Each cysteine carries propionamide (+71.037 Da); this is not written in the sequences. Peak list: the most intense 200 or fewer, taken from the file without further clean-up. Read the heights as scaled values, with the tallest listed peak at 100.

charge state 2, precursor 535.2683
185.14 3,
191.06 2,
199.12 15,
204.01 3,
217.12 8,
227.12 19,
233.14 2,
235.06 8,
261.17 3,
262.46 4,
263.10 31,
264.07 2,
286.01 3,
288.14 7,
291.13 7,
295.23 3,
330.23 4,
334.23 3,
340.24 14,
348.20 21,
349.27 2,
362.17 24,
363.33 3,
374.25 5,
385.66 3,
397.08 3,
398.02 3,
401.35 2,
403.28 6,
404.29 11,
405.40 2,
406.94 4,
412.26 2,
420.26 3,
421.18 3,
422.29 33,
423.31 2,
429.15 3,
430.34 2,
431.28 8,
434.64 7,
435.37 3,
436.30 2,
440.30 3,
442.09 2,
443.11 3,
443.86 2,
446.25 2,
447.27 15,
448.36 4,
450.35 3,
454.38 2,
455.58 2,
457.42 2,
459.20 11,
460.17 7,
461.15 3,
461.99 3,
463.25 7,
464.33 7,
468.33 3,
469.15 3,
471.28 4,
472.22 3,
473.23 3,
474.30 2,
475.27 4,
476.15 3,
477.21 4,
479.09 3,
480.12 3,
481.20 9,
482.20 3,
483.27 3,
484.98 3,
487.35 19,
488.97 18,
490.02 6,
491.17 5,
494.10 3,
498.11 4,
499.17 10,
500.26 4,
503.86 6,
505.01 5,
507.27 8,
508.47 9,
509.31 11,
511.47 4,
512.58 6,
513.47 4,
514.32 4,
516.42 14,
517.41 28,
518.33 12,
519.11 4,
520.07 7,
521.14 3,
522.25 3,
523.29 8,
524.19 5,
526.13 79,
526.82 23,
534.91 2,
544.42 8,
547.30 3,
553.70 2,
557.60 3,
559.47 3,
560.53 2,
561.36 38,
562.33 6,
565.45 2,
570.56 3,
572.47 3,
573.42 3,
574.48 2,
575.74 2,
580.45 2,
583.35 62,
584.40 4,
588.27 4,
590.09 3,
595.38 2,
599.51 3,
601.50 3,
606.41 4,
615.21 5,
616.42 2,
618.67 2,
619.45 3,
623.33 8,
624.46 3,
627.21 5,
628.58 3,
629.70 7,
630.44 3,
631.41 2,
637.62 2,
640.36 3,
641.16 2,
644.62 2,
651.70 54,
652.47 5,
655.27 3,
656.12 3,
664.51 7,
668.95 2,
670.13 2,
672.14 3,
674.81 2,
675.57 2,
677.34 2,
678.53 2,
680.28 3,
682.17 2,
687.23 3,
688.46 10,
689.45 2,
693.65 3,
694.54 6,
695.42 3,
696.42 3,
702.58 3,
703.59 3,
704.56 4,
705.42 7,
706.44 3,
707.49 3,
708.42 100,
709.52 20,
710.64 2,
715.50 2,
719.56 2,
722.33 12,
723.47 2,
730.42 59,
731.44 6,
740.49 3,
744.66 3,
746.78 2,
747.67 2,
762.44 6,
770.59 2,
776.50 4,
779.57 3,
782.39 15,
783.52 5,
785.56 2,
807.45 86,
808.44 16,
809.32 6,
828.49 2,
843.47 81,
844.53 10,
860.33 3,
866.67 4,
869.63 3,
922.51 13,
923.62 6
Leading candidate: FDVFNVGSGK
Confidence: very high, 99%
Elemental formula: C49H72N12O15; Calculated monoisotopic mass: 1068.5240 Da; Precursor error: -1.8 ppm; Intensity explained: 34%; Bonds covered: 7 of 9; Measured neutral mass: 1068.522 Da
Fragment assignments: 291.13 y3, 348.20 y4, 447.27 y5, 561.36 y6, 708.42 y7, 807.45 y8, 404.29 y8 2+, 922.51 y9, 263.10 b2, 362.17 b3, 509.31 b4, 623.33 b5, 722.33 b6, 235.06 a2, 334.23 a3, 481.20 a4, 526.13 precursor-H2O 2+, 363.33 b3 isotope, 448.36 y5 isotope, 562.33 y6 isotope, 624.46 b5 isotope, 709.52 y7 isotope, 723.47 b6 isotope, 808.44 y8 isotope, 923.62 y9 isotope

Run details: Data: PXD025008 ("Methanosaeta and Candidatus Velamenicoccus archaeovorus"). Conditions of this sample: run type: fraction series; organism: Methanosaeta and Candidatus Velamenicoccus archaeovorus (enrichment culture); material: cells; medium: methanogenic medium with limonene as carbon source; extract: 10 000 S pellet (10kS cells); fraction: gel slice 02. Digestion of the proteins employed trypsin. Acquired on LTQ Orbitrap Velos with CID. Expect fragment mass errors of up to 0.5 m/z.